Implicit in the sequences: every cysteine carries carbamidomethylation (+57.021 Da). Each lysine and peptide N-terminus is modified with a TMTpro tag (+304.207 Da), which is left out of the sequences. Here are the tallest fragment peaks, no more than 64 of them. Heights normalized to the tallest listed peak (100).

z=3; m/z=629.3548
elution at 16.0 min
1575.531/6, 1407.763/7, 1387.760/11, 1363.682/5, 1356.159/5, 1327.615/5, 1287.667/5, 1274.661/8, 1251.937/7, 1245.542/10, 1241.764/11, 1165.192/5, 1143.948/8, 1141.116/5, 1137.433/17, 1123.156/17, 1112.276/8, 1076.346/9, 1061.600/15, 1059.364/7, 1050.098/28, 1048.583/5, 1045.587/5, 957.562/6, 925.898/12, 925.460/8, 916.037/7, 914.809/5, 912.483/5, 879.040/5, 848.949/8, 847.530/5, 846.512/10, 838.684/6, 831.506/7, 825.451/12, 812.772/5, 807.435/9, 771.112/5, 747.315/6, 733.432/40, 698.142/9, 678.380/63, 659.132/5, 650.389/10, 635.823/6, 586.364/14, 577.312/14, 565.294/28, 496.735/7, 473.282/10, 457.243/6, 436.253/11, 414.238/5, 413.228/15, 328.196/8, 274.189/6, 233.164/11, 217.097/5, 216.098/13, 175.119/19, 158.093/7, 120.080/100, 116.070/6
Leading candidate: MELFSQLFIQAVR (99%)
Mods: only the fixed ones
Formula: C81[13C]7H141N19[15N]2O22S
Cleavages seen: 11 of 12
Source protein: Cancer-related nucleoside-triphosphatase (NTPCR, Q9BSD7)
Position in protein: 118-130
Taxon: Homo sapiens
Observed mass: 1885.043 Da
Annotated peaks: 120.080 imm F, 158.093 y1-NH3, 175.119 y1, 216.098 SQ internal, 274.189 y2, 328.196 y3-NH3, 436.253 b1, 473.282 y4, 565.294 b2, 586.364 y5, 650.389 a3, 678.380 b3, 733.432 y6, 807.435 b4-H2O, 825.451 b4, 846.512 y7, 912.483 b5, 957.562 y8-NH3, 1061.600 y9

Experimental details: Sample origin: Homo sapiens. Experimental condition: run type: fraction series; material: spinal cord tissue; extract: high-pH reversed-phase peptide fraction; fraction: 54. Digestion protease: trypsin. Precursors were fragmented using HCD; instrument: Orbitrap Astral.